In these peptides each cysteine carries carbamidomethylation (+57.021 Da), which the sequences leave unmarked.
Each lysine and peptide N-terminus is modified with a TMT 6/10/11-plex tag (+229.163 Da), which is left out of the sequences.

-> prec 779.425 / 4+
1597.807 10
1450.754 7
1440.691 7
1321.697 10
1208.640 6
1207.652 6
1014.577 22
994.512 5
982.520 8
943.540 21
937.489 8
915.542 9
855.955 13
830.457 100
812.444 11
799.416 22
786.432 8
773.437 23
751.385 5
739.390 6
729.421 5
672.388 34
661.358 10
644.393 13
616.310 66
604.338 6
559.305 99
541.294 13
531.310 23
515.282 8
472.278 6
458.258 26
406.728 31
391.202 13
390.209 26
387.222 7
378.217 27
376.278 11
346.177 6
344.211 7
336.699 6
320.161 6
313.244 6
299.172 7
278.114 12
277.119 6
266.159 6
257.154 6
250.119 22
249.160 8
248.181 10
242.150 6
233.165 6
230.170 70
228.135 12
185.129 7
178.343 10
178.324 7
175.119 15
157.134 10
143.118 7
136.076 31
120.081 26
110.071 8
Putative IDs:
1) GGNTLTGLALNYIFENSFKPEAGSR	0.99
Modified residues: only the fixed ones
Molecular formula: C134[13C]8H222N34[15N]2O42
Monoisotopic mass: 3113.6551 Da
Explained intensity: 77%
Protein: Collagen alpha-1(XIV) chain (COL14A1, Q05707)
Order not fixed by the main ion series: G1-G2, S17-K19, P20-E21, A22-S24
Annotated peaks:
1597.807 10 y12
1450.754 7 y11
1440.691 7 unknown
1321.697 10 y10
1208.640 6 unknown
1207.652 6 y9
1014.577 22 b9
994.512 5 y15^2
982.520 8 unknown
943.540 21 b8
937.489 8 y14^2
915.542 9 a8
855.955 13 y13^2
830.457 100 b7
812.444 11 b7-H2O
799.416 22 y12^2
786.432 8 unknown
773.437 23 b6
751.385 5 unknown
739.390 6 unknown
729.421 5 unknown
672.388 34 b5
661.358 10 y10^2
644.393 13 a5
616.310 66 y6
604.338 6 y9^2
559.305 99 b4
541.294 13 b4-H2O
531.310 23 a4
515.282 8 unknown
472.278 6 unknown
458.258 26 b3
406.728 31 unknown
391.202 13 unknown
390.209 26 y4
387.222 7 unknown
378.217 27 unknown
376.278 11 unknown
346.177 6 unknown
344.211 7 b2
336.699 6 unknown
320.161 6 unknown
313.244 6 unknown
299.172 7 internal ALN
278.114 12 internal NY
277.119 6 internal FE
266.159 6 unknown
257.154 6 unknown
250.119 22 internal NY-CO
249.160 8 unknown
248.181 10 unknown
242.150 6 internal GLA
233.165 6 unknown
230.170 70 intact tag
228.135 12 internal LN
185.129 7 internal LA
178.343 10 unknown
178.324 7 unknown
175.119 15 y1
157.134 10 internal LA-CO
143.118 7 unknown
136.076 31 immonium Y
120.081 26 immonium F
110.071 8 unknown

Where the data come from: The sample comes from Homo sapiens. Digestion: trypsin. Which instrument and fragmentation? TripleTOF 5600 and HCD.